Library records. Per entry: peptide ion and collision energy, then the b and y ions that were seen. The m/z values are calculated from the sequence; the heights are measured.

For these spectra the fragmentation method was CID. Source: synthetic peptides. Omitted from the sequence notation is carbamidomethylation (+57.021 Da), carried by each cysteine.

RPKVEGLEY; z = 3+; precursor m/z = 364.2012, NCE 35
182.081 19 y1
241.166 1 b4++
254.161 2 b2
305.687 1 b5++
311.124 1 y2
334.198 1 b6++
382.256 1 b3
390.740 5 b7++
419.221 1 y7++
455.261 100 b8++
467.748 3 y8++
481.229 1 y4
481.325 1 b4
610.272 1 y5
610.367 1 b5
667.389 1 b6
709.340 1 y6
780.473 1 b7

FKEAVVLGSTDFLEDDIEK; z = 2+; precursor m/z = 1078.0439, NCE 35
389.239 5 y3
405.213 4 b3
466.266 1 b9++
476.250 5 b4
504.266 11 y4
562.261 1 y9++
574.303 1 b11++
575.319 18 b5
619.293 8 y5
647.838 2 b12++
656.301 3 y11++
674.387 27 b6
704.380 3 b13++
741.354 1 y13++
748.336 10 y6
787.471 53 b7
790.888 3 y14++
826.414 3 b15++
840.422 1 y15++
844.493 18 b8
861.420 9 y7
883.928 3 b16++
931.525 13 b9
940.462 2 y17++
940.470 2 b17++
1004.510 4 y18++
1004.991 4 b18++
1008.488 23 y8
1032.572 7 b10
1123.515 13 y9
1147.599 12 b11
1224.563 17 y10
1294.668 9 b12
1311.595 30 y11
1368.617 100 y12
1407.752 8 b13
1481.701 50 y13
1536.794 6 b14
1580.769 39 y14
1651.821 6 b15
1679.837 7 y15
1750.875 5 y16
1766.848 4 b16
1879.917 8 y17
1879.932 8 b17

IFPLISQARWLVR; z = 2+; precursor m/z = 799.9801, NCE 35
261.160 6 b2
274.187 5 y2
358.213 6 b3
387.271 4 y3
464.777 4 y7++
471.297 10 b4
508.293 5 y8++
564.835 6 y9++
573.351 20 y4
584.381 6 b5
621.378 4 y10++
669.904 100 y11++
671.413 2 b6
729.452 6 y5
743.438 25 y12++
800.489 1 y6
870.508 3 b8
928.548 3 y7
1015.580 11 y8
1026.609 15 b9
1128.664 4 y9
1212.689 4 b10
1241.748 1 y10
1325.773 9 b11
1338.800 6 y11
1424.841 41 b12
1485.869 1 y12

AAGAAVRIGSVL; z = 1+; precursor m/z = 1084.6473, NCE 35
342.177 16 b5
441.246 24 b6
488.308 1 y5
597.347 100 b7
644.409 19 y6
710.431 19 b8
743.477 17 y7
767.452 12 b9
814.515 22 y8
854.484 25 b10
885.552 11 y9
942.573 23 y10
953.553 85 b11
1013.610 12 y11

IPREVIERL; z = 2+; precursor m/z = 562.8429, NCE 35
211.144 1 b2
288.203 4 y2
298.182 1 b5++
315.203 1 y5++
354.724 1 b6++
367.245 1 b3
417.246 1 y3
419.245 1 b7++
457.775 6 y7++
496.288 2 b4
497.296 9 b8++
506.301 100 y8++
530.330 1 y4
595.356 2 b5
629.398 2 y5
708.440 3 b6
758.441 4 y6
837.483 9 b7
914.542 1 y7
993.584 1 b8
1011.595 1 y8

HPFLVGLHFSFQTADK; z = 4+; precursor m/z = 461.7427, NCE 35
147.113 6 y1
167.092 1 y3++
191.597 1 b3++
217.616 6 y4++
235.119 20 b2
248.139 4 b4++
262.140 8 y2
281.645 9 y5++
297.674 29 b5++
301.173 1 b8+++
326.184 5 b6++
333.177 28 y3
350.196 4 b9+++
355.179 15 y6++
360.842 5 y9+++
379.206 7 b10+++
382.187 25 b3
417.544 11 y11+++
428.229 9 b11+++
434.225 100 y4
450.566 20 y12+++
451.256 18 b8++
470.915 52 b12+++
472.230 8 y8++
495.271 95 b4
504.598 48 b13+++
524.790 8 b9++
528.277 6 b14+++
537.284 5 y14+++
540.759 6 y9++
562.283 17 y5
566.619 12 b15+++
568.306 87 b10++
569.635 26 y15+++
594.340 10 b5
597.301 6 y10++
625.812 57 y11++
641.840 94 b11++
651.361 17 b6
675.346 12 y12++
705.870 24 b12++
709.352 1 y6
731.888 1 y13++
764.445 5 b7
796.384 1 y7
805.422 1 y14++
849.425 1 b15++
901.504 1 b8
943.452 1 y8
1048.573 1 b9

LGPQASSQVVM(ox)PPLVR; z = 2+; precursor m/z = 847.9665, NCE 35
274.187 1 y2
387.271 1 y3
396.224 1 b4
467.261 4 b5
484.324 2 y4
554.293 3 b6
571.324 1 y10++
581.377 100 y5
641.325 1 b7
650.358 1 y12++
714.387 1 y13++
728.412 29 y6
762.914 33 y14++
769.384 5 b8
791.424 3 y15++
827.481 26 y7
868.452 8 b9
926.549 13 y8
967.521 15 b10
1054.608 9 y9
1114.556 52 b11
1141.640 12 y10
1211.609 2 b12
1228.672 16 y11
1299.709 6 y12
1308.662 1 b13
1421.746 1 b14
1427.767 2 y13
1520.814 3 b15
1524.820 1 y14

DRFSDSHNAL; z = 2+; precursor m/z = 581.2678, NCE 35
203.139 1 y2
271.140 1 y5++
272.135 1 b2
311.135 1 b5++
317.182 2 y3
328.654 1 y6++
372.170 1 y7++
419.204 1 b3
423.180 18 b7++
445.704 1 y8++
454.241 2 y4
480.202 76 b8++
515.720 100 b9++
523.754 12 y9++
541.273 12 y5
621.263 29 b5
656.300 1 y6
708.295 5 b6
743.332 1 y7
845.354 12 b7
890.400 1 y8
959.397 1 b8
1030.434 1 b9